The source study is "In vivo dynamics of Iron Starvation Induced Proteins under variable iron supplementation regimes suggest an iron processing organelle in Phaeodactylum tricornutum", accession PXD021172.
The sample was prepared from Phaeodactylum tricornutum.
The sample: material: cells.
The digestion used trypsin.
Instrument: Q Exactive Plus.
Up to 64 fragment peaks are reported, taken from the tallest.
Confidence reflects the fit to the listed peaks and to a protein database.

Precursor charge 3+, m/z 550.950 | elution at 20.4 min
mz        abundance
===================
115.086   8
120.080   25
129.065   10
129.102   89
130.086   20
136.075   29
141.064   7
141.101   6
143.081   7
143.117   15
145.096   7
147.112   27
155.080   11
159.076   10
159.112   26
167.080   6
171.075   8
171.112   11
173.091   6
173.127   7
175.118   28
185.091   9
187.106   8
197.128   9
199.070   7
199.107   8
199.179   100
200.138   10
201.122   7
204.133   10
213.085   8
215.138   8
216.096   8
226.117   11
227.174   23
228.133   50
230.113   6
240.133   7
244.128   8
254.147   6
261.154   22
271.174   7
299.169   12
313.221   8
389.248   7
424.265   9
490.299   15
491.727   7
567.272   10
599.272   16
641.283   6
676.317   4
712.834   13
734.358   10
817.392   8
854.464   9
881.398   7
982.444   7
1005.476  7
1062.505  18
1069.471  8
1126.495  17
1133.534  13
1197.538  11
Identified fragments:
- 129.102: y1-H2O
- 130.086: y1-NH3
- 147.112: y1
- 199.179: a2
- 216.096: int(AGS)
- 227.174: b2
- 228.133: int(IGG)
- 244.128: y2-NH3
- 261.154: y2
- 299.169: int(GGIA)
- 389.248: y3
- 490.299: y4
- 491.727: y8 2+
- 567.272: y11-CH4SO 2+
- 599.272: y11 2+
- 712.834: y14 2+
- 734.358: y6
- 881.398: y7
- 982.444: y8
- 1005.476: y9-CH4SO
- 1062.505: y10-CH4SO
- 1069.471: y9
- 1126.495: y10
- 1133.534: y11-CH4SO
- 1197.538: y11
Rank 1: IIGGIAGSTM(ox)EDTKNK
Estimated confidence: near certain, 99%
Modifications: oxidation on M10; Formula: C68H119N19O26S; Calculated monoisotopic mass: 1649.8294 Da; Matched intensity: 57%; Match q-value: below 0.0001; From protein: ATP-dependent zinc metalloprotease FtsH (ftsH, A0A6B9XNC3); Residues: 420-435; Species: Phaeodactylum tricornutum; Measured neutral mass: 1649.828 Da; Order taken from the database: G3-I5, E11-D12